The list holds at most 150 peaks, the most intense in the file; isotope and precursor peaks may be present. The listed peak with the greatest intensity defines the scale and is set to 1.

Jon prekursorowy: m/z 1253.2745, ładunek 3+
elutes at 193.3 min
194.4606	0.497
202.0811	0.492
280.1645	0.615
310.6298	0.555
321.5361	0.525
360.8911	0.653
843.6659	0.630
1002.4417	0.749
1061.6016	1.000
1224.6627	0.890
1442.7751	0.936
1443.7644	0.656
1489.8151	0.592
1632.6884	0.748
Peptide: NSGYDSYGKEQAFNAPISESAVFAYTTALNMLLGK, possible, 60%; or other, possible, 40%
Fragment matches: 202.0811 -> b2, 1061.6016 -> y10, 1224.6627 -> y11, 1442.7751 -> y13, 1632.6884 -> b15

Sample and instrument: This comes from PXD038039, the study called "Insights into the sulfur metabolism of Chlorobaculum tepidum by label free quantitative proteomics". Derived from Chlorobaculum tepidum TLS. Conditions of this sample: material: whole cell lysate; time: 40 hours post incubation. The digest was prepared with trypsin. Fragmentation by HCD.